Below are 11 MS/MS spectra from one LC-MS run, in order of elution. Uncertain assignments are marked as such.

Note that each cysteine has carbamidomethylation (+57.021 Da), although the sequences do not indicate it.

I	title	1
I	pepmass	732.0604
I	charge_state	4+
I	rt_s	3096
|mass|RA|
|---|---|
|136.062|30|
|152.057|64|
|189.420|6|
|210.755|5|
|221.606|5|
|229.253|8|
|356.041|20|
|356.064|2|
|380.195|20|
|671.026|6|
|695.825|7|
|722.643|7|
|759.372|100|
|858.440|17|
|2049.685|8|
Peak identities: nothing assigned
Proposed peptides: not identified

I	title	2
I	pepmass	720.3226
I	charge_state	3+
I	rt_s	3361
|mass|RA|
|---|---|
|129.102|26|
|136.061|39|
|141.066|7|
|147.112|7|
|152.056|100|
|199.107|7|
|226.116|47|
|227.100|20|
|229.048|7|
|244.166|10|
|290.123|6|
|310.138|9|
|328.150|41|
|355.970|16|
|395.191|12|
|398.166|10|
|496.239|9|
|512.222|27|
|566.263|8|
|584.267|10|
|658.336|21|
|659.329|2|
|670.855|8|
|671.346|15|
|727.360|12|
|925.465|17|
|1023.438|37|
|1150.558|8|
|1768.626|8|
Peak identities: 147.112: y_1+ +K; 244.166: y_2+ +P; 658.336: y_6+; 1023.438: y_9+ +PTS[Phospho]; 512.222: y_9++; 584.267: b_7+; 129.102: y_1-H2O+; 727.360: y_7-H3PO4+; 925.465: y_9-H3PO4+; 398.166: b_5-H2O+; 310.138: int. PET-H2O; 328.150: int. PET; 395.191: int. PAPE; 496.239: int. PAPET
Proposed peptides: {"EGAASPAPETPQPTS[Phospho]PETSPK": "very likely, 85%"}
Elemental formula: C88H140N23O38P; Source protein: Coiled-coil domain-containing protein 9 (CCDC9, Q9Y3X0)

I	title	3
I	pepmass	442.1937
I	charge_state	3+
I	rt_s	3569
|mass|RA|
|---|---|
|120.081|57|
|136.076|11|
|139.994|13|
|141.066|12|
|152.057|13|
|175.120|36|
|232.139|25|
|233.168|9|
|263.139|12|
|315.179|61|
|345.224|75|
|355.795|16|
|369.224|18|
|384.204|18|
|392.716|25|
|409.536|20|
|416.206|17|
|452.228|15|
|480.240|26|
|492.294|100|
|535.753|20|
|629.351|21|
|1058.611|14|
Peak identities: 175.120: y_1+ +R; 232.139: y_2+ +G; 345.224: y_3+ +L; 492.294: y_4+ +F; 629.351: y_5+ +H; 315.179: y_5++; 416.206: y_7++ +SD; 480.240: y_9++ +GA; 409.536: parent-H3PO4+++; 120.081: immonium F
Proposed peptides: {"S[Phospho]PTGASDHFLGR": "very likely, 95%"}
Elemental formula: C53H82N17O21P; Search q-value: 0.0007; Source protein: BAH and coiled-coil domain-containing protein 1 (BAHCC1, Q9P281)

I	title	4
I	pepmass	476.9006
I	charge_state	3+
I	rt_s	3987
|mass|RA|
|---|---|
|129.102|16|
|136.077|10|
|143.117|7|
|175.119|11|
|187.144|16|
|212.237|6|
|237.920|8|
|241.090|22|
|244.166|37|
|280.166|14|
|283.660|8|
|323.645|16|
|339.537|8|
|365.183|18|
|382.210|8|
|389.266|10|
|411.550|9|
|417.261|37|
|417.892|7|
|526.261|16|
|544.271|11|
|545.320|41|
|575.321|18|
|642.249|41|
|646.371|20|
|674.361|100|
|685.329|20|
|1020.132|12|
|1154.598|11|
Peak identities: 244.166: y_2+ +PK; 642.249: y_6+; 417.261: b_3+ +RFI; 545.320: b_4+ +Q; 674.361: b_5+ +E; 129.102: y_1-H2O+; 241.090: y_4-NH3++; 544.271: y_6-H3PO4+; 389.266: a_3+; 646.371: a_5+
Proposed peptides: {"RFIQELSGSS[Phospho]PK": "likely, 70%", "RFIQELSGS[Phospho]SPK": "long shot, 10%", "RFIQELS[Phospho]GSSPK": "long shot, 10%"}
The fragments leave the site open.
Source protein: Transcription factor AP-4 (TFAP4, Q01664)

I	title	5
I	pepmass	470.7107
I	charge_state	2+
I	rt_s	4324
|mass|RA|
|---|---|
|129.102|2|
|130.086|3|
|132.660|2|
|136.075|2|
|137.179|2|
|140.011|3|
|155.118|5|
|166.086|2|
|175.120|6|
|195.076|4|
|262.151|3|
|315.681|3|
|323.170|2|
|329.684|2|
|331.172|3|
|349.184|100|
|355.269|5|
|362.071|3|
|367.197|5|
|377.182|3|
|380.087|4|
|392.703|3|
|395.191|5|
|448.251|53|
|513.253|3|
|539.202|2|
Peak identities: 175.120: y_1+ +R; 262.151: y_2+ +S; 349.184: y_3+ +S; 448.251: y_4+ +V; 380.087: b_3+ +[Gln->pyro-Glu]-QTS[Phospho]; 331.172: y_3-H2O+; 315.681: y_6-H3PO4++; 195.076: b_2-H2O+; 395.191: b_4-H3PO4+
Proposed peptides: {"[Gln->pyro-Glu]-QTS[Phospho]LVSSR": "toss-up, 55%", "[Gln->pyro-Glu]-QT[Phospho]SLVSSR": "toss-up, 45%"}
The fragments leave the site open.
Source protein: SNW domain-containing protein 1 (SNW1, Q13573)

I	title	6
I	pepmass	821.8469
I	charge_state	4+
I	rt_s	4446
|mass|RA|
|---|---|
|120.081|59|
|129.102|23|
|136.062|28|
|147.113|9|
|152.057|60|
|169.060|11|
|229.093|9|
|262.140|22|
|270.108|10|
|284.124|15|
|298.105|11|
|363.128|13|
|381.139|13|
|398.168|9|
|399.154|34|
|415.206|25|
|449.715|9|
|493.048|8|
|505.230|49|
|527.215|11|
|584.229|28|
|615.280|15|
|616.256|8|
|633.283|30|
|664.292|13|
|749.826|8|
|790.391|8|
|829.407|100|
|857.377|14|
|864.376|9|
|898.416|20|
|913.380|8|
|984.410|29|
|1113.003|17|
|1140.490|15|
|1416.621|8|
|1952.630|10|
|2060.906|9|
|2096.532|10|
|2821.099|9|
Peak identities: 147.113: y_1+ +K; 262.140: y_2+ +D; 505.230: y_4+ +DQ; 633.283: y_5+ +Q; 829.407: y_7+ +PV; 415.206: y_7++; 749.826: b_14++; 129.102: y_1-H2O+; 615.280: y_5-H2O+; 616.256: y_5-NH3+; 898.416: y_8-H3PO4+; 449.715: y_8-H3PO4++; 169.060: b_2-H2O+; 298.105: b_3-H2O+; 399.154: b_4-H2O+; 527.215: b_5-H2O+; 584.229: b_6-H2O+; 284.124: int. PAD; 120.081: immonium F
Proposed peptides: {"EGETQGVAFEHESPADFQNSQS[Phospho]PVQDQDK": "very likely, 90%"}
Elemental formula: C134H199N38O57P; Source protein: RNA-binding protein 6 (RBM6, P78332)

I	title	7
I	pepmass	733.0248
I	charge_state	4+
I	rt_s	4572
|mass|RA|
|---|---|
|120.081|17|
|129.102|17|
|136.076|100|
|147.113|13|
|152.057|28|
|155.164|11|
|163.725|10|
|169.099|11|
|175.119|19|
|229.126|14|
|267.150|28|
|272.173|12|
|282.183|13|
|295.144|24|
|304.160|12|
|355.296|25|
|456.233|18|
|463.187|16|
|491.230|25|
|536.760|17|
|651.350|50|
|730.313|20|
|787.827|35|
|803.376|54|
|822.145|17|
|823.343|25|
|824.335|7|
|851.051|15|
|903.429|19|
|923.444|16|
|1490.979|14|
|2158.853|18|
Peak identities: 175.119: y_1+ +R; 304.160: y_2+ +E; 651.350: y_5+ +AYL; 903.429: y_7+ +HD; 730.313: y_12-H3PO4++; 787.827: y_13-H3PO4++; 823.343: y_14-H3PO4++; 136.076: immonium Y
Proposed peptides: {"EGMNPSYDEYADS[Phospho]DEDQHDAYLER": "very likely, 90%"}
Elemental formula: C118H166N31O53PS; Source protein: FACT complex subunit SSRP1 (SSRP1, Q08945)

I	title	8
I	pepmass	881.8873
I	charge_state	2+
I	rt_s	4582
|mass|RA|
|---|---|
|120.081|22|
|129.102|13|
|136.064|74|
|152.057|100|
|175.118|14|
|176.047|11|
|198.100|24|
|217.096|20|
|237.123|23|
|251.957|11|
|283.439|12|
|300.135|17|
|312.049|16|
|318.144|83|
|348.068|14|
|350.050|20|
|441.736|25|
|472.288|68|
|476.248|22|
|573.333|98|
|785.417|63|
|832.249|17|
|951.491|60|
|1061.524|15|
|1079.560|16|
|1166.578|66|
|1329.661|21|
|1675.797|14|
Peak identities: 175.118: y_1+ +R; 472.288: y_4+ +PSL; 573.333: y_5+ +T; 785.417: y_7+ +PD; 441.736: y_8++ +P; 951.491: y_9-H3PO4+; 476.248: y_9-H3PO4++; 1166.578: y_11-H3PO4+; 217.096: b_2-H2O+; 318.144: b_3-H2O+; 120.081: immonium F
Proposed peptides: {"FSTYSQS[Phospho]PPDTPSLR": "near certain, 99%"}
Elemental formula: C74H112N19O29P; Source protein: Rho family-interacting cell polarization regulator 1 (RIPOR1, Q6ZS17)

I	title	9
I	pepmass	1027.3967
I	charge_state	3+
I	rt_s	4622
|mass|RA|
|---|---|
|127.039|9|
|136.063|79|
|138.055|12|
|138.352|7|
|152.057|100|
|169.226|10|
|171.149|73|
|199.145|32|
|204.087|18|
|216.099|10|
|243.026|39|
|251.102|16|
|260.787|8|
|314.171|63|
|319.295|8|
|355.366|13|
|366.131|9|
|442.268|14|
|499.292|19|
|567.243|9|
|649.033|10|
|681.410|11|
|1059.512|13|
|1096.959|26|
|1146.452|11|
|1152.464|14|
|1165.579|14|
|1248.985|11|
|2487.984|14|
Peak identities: 442.268: y_4+; 499.292: y_5+ +G; 199.145: b_2+ +VV; 314.171: b_3+ +D; 1059.512: y_10-H3PO4+; 171.149: a_2+; 366.131: int. DYS
Proposed peptides: {"VVDYSQFQES[Phospho]DDADEDYGRDS[Phospho]GPPTK": "long shot, 25%", "VVDYS[Phospho]QFQESDDADEDYGRDS[Phospho]GPPTK": "long shot, 15%", "VVDY[Phospho]SQFQESDDADEDYGRDS[Phospho]GPPTK": "long shot, 10%"}
The fragments leave the site open.

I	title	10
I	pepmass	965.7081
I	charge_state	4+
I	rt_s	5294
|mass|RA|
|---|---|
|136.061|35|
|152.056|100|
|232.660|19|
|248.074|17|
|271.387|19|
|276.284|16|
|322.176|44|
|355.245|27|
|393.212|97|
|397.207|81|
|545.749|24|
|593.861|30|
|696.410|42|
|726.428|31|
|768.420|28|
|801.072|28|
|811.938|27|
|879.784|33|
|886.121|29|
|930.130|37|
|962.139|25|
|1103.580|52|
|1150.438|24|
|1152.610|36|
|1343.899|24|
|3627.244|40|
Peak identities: 696.410: y_6+; 593.861: y_10++; 801.072: y_21+++; 322.176: b_3+ +[Gln->pyro-Glu]-QLP; 393.212: b_4+ +A; 726.428: y_13-H3PO4++; 1103.580: y_20-H3PO4++; 397.207: int. PALD
Proposed peptides: {"[Gln->pyro-Glu]-QLPALDGSLMGPES[Phospho]PPAQEEEAPVS[Phospho]PHKKPAPQKR": "toss-up, 45%", "[Gln->pyro-Glu]-QLPALDGS[Phospho]LMGPESPPAQEEEAPVS[Phospho]PHKKPAPQKR": "long shot, 15%"}
The fragments leave the site open.

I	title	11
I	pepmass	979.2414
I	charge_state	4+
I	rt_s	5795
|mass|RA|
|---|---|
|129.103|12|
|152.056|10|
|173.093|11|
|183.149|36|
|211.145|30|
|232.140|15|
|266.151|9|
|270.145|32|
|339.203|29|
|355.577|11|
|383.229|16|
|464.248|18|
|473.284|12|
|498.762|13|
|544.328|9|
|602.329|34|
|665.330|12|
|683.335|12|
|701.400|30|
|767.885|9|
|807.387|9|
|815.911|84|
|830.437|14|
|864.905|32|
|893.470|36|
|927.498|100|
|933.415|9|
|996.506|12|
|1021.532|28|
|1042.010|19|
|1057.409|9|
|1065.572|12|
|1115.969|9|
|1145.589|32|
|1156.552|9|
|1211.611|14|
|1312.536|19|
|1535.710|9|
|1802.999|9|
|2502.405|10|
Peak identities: 232.140: y_2+ +GR; 473.284: y_4+ +QL; 602.329: y_5+ +E; 701.400: y_6+ +V; 830.437: y_7+ +E; 927.498: y_8+ +P; 464.248: y_8++; 864.905: y_15++; 173.093: b_2+ +TA; 270.145: b_3+ +P; 383.229: b_4+ +L; 1065.572: b_11+; 996.506: y_9-H3PO4+; 498.762: y_9-H3PO4++; 1211.611: y_11-H3PO4+; 815.911: y_15-H3PO4++; 1145.589: b_12-NH3+; 183.149: int. PL-CO; 211.145: int. PL; 266.151: int. PPA; 339.203: int. PLQ
Proposed peptides: {"TAPLPPASQTTPLQMALNGKPAPPPQSQS[Phospho]PEVEQLGR": "very likely, 90%"}
Elemental formula: C167H274N47O57PS; Source protein: Nuclear pore complex protein Nup98-Nup96 (NUP98, P52948)

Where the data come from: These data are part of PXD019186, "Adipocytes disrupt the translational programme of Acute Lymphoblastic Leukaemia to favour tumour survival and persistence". Material from Homo sapiens was analysed. Digestion: trypsin. The data come from Q Exactive.